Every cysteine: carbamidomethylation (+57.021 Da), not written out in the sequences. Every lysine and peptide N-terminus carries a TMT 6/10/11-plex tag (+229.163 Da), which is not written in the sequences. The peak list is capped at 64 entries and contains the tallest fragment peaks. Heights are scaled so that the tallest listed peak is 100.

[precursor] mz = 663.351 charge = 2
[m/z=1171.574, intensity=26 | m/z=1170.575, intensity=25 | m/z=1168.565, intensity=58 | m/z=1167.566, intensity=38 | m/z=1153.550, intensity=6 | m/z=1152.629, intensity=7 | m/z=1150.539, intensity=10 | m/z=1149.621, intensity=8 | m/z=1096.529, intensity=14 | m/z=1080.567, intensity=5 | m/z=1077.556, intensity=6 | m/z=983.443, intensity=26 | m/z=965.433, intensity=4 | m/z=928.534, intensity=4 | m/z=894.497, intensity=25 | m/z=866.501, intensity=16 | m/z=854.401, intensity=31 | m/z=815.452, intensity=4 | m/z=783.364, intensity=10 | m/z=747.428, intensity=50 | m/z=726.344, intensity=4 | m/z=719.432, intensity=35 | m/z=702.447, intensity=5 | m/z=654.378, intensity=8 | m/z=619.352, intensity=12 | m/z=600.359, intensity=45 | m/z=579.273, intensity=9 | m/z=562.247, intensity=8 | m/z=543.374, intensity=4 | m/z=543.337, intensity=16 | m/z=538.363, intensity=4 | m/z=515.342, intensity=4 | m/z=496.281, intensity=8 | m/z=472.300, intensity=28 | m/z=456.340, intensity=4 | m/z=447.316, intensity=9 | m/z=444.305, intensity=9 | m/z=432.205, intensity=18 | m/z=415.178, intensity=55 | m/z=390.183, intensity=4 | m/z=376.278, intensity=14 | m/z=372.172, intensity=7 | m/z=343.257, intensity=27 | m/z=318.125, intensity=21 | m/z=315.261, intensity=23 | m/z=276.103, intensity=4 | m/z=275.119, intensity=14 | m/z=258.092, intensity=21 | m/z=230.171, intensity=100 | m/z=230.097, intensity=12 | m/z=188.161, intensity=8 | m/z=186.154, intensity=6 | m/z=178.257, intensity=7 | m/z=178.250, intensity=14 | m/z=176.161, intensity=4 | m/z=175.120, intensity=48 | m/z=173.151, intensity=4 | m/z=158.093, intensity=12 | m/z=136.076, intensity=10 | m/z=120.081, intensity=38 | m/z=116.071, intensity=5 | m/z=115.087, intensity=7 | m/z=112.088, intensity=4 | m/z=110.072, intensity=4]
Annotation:
Imm-R-NH3	112.088
Imm-F	120.081
y1-NH3	158.093
y1	175.120
internal-PC-CO	230.097
tag ion	230.171
internal-PC	258.092
a1	315.261
y2-NH3	318.125
b1	343.257
y3-NH3	415.178
y3	432.205
a2	444.305
b2	472.300
a3	515.342
b3	543.337
y4-NH3	562.247
y4	579.273
b4	600.359
a5	719.432
y5	726.344
b5	747.428
y6	783.364
y7	854.401
a6	866.501
b6	894.497
y8-H2O	965.433
y8	983.443
Leading candidate: LEAGFFPCR
How sure: 99%
Alternative assignments: -
PTMs: only the fixed ones | Calculated mass: 1324.6801 Da | Bond coverage: 7 of 8 | Protein match: GIY-YIG nuclease family protein (Dhaf_1088, B8FZS4) | Residues: 50-58 | Protein's organism: Desulfitobacterium hafniense | Residues the ladder does not order: P7-C8

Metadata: The sample originates from Desulfitobacterium hafniense DCB-2. The sample: strain: DCB-2; material: cells; extract: OFF-Gel peptide fraction; fraction: 07. The protease here was trypsin. Instrument: Orbitrap Fusion Lumos, HCD.